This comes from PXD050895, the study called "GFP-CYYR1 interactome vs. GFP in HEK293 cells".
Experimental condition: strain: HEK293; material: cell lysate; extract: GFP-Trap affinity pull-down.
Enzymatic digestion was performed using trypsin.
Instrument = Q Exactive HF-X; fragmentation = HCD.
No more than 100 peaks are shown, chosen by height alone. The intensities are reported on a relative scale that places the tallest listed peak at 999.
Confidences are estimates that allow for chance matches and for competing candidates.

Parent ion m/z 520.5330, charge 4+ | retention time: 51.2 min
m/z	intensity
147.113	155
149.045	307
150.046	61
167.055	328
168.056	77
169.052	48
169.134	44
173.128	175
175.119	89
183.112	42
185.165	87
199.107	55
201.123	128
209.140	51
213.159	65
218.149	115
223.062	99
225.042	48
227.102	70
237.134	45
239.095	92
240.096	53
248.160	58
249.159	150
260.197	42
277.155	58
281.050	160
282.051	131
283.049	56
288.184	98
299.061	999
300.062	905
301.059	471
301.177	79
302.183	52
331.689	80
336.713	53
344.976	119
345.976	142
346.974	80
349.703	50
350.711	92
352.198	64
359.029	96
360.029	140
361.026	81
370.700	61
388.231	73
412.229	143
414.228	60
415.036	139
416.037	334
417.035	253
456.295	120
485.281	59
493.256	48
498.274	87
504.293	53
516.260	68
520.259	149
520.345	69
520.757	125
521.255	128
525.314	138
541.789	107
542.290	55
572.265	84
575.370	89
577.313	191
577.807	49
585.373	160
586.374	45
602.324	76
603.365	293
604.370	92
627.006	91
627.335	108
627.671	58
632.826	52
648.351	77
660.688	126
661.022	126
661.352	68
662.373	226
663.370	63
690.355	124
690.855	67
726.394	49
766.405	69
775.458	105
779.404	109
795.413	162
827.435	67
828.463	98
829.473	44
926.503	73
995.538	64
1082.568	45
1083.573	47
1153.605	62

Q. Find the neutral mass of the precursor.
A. Mass (neutral) 2078.103 Da, computed as (m/z − 1.00728) × 4.

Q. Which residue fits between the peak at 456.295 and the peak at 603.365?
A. The gap comes to 147.070. The residue that fits is phenylalanine (F), residue mass 147.068.

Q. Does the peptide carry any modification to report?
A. The answer is no.

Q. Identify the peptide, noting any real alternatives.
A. VTVRFPPEASGYLHIGHAK [almost certain]

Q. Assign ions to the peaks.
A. 603.37 -> b5, 662.37 -> y6, 577.31 -> y11^2, 173.13 -> a2, 147.11 -> y1, 412.23 -> y4, 525.31 -> y5, 201.12 -> b2, 660.69 -> y18^3, 661.02 -> y18^3 iso1, 690.36 -> y13^2, 456.30 -> b4, 218.15 -> y2, 627.34 -> y17^3 iso1, 541.79 -> y10^2, 775.46 -> y7, 350.71 -> b6^2, 604.37 -> b5 iso1, 627.01 -> y17^3, 498.27 -> y9^2, 331.69 -> y6^2, 388.23 -> y7^2, 926.50 -> b8, 661.35 -> y18^3 iso2, 690.86 -> y13^2 iso1, 995.54 -> y9, 1153.61 -> y11, 627.67 -> y17^3 iso2, 542.29 -> y10^2 iso1, 504.29 -> int(TVRF), 632.83 -> y12-H2O^2, 1083.57 -> y10 iso1, 1082.57 -> y10, 183.11 -> b2-H2O

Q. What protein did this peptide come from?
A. Bifunctional glutamate/proline--tRNA ligase (EPRS1, P07814), residues 198 to 216.